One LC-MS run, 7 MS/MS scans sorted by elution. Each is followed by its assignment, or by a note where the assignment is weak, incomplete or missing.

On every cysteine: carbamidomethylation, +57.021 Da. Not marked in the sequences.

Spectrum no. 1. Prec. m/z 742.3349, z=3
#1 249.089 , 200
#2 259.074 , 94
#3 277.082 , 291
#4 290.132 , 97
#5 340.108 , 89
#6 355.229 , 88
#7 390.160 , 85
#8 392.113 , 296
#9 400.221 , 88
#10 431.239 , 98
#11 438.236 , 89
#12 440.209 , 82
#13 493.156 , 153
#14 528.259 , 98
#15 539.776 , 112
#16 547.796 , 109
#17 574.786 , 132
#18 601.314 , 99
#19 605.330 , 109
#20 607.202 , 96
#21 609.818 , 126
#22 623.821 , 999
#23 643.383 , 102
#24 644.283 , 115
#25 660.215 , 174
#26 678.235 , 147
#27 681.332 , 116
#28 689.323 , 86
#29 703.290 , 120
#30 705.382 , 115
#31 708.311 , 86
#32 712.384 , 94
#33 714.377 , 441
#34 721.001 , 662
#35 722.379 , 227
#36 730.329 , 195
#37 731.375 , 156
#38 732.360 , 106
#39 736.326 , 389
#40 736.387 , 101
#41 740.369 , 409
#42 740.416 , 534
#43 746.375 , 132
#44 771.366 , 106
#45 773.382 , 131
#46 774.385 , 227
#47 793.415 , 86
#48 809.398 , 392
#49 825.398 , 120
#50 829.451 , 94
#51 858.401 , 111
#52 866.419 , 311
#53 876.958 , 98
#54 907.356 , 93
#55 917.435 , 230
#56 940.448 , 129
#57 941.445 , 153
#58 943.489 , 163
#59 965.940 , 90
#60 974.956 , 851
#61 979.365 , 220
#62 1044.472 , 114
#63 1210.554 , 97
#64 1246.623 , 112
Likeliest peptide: M[Oxidation]EDTNASVDPPKDGFTDLEK 90%
Cleavages seen: 8 of 19
Explained peaks: 249.089 -> a2, 259.074 -> b2-H2O, 277.082 -> b2, 392.113 -> b3, 438.236 -> internal DPPK, 493.156 -> b4, 607.202 -> b5, 623.821 -> y11++, 678.235 -> b6, 681.332 -> y12++, 721.001 -> p-CH4SO+++, 736.326 -> p-H2O+++, 774.385 -> y14++, 809.398 -> y7, 858.401 -> y16-NH3++, 917.435 -> y17++, 965.940 -> y18-H2O++, 974.956 -> y18++, 979.365 -> b9, 1246.623 -> y11

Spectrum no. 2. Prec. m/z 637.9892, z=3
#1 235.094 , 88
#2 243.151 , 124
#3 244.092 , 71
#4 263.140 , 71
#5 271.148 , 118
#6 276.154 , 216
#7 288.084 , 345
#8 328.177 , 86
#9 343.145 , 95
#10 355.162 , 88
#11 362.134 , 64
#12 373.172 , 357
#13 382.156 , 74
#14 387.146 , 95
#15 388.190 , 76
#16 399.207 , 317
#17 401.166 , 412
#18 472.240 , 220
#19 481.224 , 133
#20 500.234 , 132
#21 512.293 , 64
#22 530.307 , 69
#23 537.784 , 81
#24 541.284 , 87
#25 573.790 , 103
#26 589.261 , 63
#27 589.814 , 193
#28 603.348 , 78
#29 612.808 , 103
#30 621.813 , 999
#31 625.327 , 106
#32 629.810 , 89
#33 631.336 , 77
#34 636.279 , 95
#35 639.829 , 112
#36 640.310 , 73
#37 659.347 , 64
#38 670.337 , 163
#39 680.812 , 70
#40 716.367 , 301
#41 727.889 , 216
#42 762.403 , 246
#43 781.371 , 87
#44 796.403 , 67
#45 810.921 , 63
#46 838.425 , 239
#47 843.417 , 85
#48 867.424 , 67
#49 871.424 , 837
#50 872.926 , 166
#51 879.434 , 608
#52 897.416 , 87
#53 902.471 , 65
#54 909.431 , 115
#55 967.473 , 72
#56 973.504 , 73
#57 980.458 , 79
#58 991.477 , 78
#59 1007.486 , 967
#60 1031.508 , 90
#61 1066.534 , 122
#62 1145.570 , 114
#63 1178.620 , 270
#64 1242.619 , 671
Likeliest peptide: AVGDDIVPHVM[Oxidation]PFIEEK 90%
Cleavages seen: 7 of 16; Taxon: Arabidopsis thaliana
Explained peaks: 276.154 -> y2, 288.084 -> internal GDD, 401.166 -> internal GDDI, 481.224 -> internal PHVM[Oxidation], 589.814 -> y10-CH4SO++, 612.808 -> y10-H2O++, 621.813 -> y10++, 670.337 -> b7, 727.889 -> y12++, 762.403 -> y6, 871.424 -> y15++, 909.431 -> y7, 991.477 -> y8-NH3, 1145.570 -> y9, 1178.620 -> y10-CH4SO, 1242.619 -> y10

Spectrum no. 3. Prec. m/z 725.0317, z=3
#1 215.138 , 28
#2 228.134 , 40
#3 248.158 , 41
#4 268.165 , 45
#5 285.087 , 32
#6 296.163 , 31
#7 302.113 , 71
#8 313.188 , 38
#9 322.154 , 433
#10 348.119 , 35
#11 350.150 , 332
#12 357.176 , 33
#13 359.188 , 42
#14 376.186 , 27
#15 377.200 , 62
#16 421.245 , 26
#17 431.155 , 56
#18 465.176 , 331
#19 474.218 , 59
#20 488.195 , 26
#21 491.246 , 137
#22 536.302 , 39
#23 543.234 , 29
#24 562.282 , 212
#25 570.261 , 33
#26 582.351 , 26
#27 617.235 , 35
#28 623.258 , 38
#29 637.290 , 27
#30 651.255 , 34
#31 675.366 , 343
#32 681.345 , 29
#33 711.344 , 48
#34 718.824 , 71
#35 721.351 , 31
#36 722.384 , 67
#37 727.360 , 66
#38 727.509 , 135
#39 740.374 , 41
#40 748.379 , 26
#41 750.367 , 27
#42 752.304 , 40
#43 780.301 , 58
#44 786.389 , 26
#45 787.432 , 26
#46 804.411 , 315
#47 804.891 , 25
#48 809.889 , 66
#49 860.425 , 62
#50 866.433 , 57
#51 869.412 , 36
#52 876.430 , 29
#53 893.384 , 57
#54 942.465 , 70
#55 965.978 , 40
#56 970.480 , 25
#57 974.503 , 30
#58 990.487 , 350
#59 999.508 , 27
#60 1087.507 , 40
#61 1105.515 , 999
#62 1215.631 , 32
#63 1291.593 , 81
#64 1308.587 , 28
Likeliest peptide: EIAQLYGTEVSLEAVEEHR 90%
Cleavages seen: 6 of 18
Explained peaks: 215.138 -> a2, 296.163 -> b3-H2O, 570.261 -> y4, 740.374 -> y6, 809.889 -> y14++, 866.433 -> y15++, 869.412 -> y7, 965.978 -> y17++

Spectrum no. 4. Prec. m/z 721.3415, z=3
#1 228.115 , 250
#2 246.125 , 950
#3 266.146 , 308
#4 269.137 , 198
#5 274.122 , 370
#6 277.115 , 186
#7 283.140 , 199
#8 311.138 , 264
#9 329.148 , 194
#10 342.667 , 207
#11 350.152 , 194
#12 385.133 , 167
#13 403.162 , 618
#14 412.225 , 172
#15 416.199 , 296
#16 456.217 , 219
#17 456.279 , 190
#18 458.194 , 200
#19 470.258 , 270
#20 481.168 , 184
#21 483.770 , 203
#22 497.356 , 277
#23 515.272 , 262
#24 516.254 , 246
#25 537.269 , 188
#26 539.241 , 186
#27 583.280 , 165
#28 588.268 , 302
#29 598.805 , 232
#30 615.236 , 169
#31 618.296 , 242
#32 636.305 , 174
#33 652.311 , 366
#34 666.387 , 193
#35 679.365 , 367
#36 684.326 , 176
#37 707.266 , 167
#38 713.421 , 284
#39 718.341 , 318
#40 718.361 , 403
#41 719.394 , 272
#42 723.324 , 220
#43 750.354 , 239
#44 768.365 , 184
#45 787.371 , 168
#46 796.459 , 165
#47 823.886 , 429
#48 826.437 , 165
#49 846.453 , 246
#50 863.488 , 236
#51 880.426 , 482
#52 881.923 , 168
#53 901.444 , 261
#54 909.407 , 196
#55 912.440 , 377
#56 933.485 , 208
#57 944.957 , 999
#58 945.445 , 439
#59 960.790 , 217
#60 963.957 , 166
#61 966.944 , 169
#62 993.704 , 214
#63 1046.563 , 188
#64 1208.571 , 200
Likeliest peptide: CLELFFEIAENKEDYNK 90%
Cleavages seen: 5 of 16
Explained peaks: 246.125 -> a2, 274.122 -> b2, 403.162 -> b3, 516.254 -> b4, 537.269 -> internal ELFF, 539.241 -> y4, 750.354 -> y12++, 823.886 -> y13++, 880.426 -> y14++, 944.957 -> y15++

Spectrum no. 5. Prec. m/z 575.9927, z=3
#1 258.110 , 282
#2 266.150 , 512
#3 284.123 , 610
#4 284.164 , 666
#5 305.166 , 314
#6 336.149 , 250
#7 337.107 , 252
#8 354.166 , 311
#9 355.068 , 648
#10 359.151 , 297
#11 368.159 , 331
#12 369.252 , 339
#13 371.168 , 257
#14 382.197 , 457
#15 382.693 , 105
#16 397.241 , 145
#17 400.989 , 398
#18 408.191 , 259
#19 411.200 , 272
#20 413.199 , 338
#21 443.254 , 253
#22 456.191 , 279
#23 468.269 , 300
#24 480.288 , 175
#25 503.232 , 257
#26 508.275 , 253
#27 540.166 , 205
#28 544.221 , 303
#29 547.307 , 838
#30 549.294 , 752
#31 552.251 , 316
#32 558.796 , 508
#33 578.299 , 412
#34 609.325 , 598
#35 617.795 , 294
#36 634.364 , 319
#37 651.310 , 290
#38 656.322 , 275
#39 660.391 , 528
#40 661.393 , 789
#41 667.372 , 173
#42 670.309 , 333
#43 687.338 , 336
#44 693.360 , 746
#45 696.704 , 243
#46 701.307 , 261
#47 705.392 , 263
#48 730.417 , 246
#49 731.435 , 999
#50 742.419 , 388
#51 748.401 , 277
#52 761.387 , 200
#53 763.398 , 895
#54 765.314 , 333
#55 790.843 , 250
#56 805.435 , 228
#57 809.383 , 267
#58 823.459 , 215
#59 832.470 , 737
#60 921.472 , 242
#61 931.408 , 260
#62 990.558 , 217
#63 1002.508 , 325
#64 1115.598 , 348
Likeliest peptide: LTPSVLPDATAIAESLK 90%
Cleavages seen: 6 of 16
Explained peaks: 284.123 -> internal PDA, 443.254 -> y9-H2O++, 480.288 -> b5-H2O, 547.307 -> y5, 549.294 -> y11-H2O++, 609.325 -> internal PSVLPD, 660.391 -> y6, 731.435 -> y7, 805.435 -> b8-H2O, 823.459 -> b8, 832.470 -> y8, 1115.598 -> y11

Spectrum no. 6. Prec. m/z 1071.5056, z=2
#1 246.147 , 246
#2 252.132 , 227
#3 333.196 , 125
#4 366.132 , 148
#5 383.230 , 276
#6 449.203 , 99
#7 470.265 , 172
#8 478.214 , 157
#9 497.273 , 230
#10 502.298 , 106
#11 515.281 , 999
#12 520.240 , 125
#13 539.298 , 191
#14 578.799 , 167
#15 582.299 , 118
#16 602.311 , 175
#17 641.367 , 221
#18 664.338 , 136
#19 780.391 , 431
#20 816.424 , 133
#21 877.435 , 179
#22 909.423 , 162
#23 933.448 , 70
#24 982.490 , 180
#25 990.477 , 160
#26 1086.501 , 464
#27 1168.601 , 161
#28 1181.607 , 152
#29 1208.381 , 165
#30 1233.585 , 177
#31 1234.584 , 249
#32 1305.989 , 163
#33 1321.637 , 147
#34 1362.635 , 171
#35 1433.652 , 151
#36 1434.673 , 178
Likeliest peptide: VYDAFLAEFPLCYGYWK 90%
Cleavages seen: 6 of 16
Explained peaks: 333.196 -> y2, 449.203 -> b4, 780.391 -> b7, 909.423 -> b8, 1086.501 -> y8, 1233.585 -> y9, 1234.584 -> y9 iso1, 1362.635 -> y10, 1433.652 -> y11

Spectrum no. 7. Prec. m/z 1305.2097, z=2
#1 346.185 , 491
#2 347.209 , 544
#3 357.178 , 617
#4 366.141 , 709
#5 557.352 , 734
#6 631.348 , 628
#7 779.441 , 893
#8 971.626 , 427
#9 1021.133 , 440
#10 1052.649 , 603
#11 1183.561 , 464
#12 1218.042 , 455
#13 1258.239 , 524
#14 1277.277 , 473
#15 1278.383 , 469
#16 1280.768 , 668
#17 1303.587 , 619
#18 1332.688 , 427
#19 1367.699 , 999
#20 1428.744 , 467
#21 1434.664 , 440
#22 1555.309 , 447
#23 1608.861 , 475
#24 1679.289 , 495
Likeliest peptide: GFDVVIIDEAAQAVEPATLIPLATR 60%
Explained peaks: 347.209 -> y3, 631.348 -> b6, 1052.649 -> y10, 1280.768 -> y12, 1428.744 -> b14

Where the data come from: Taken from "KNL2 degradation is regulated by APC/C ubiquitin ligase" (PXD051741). Taxon: Arabidopsis thaliana. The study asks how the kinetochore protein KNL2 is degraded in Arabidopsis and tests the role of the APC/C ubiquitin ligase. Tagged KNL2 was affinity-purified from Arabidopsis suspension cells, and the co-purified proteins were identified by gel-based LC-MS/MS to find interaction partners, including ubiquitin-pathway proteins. Recorded for this sample: extract: IgG bead affinity purification, in-gel tryptic digest. Proteolysis: trypsin. Acquisition instrument: maXis.